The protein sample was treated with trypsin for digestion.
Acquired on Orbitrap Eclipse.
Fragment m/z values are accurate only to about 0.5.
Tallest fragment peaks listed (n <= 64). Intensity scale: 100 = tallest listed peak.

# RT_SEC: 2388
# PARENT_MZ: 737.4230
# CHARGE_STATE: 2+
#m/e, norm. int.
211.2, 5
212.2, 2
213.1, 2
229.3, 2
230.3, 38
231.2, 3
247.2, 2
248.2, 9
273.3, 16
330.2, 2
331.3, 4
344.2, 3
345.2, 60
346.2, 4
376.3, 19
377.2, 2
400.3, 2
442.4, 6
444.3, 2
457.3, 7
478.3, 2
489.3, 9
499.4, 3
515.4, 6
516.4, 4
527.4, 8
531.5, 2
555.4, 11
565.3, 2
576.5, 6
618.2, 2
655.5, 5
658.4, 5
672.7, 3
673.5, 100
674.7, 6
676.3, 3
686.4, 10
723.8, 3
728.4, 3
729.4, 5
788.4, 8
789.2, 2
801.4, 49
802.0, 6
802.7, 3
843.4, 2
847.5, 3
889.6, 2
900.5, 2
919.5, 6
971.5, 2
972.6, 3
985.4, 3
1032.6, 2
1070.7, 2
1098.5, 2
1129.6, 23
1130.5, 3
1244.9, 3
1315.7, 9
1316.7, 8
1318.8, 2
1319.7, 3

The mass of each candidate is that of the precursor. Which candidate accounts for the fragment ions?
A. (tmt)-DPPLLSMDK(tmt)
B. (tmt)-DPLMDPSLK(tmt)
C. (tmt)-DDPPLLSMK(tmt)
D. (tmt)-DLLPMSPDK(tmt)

(tmt)-DPLMDPSLK(tmt), candidate B. Matched ions (b and y): 8 for A, 17 for B, 5 for C and 5 for D.

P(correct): 0.99
Assignments: 345.2 is b1, 376.3 is y1, 377.2 is y1 M+1, 442.4 is b2, 489.3 is y2, 527.4 is a3, 555.4 is b3, 576.5 is y3, 655.5 is y4-H2O, 658.4 is a4, 673.5 is y4, 674.7 is y4 M+1, 686.4 is b4, 728.4 is parent-H2O++, 788.4 is y5, 789.2 is y5 M+1, 801.4 is b5, 919.5 is y6, 985.4 is b7, 1032.6 is y7, 1098.5 is b8, 1129.6 is y8, 1130.5 is y8 M+1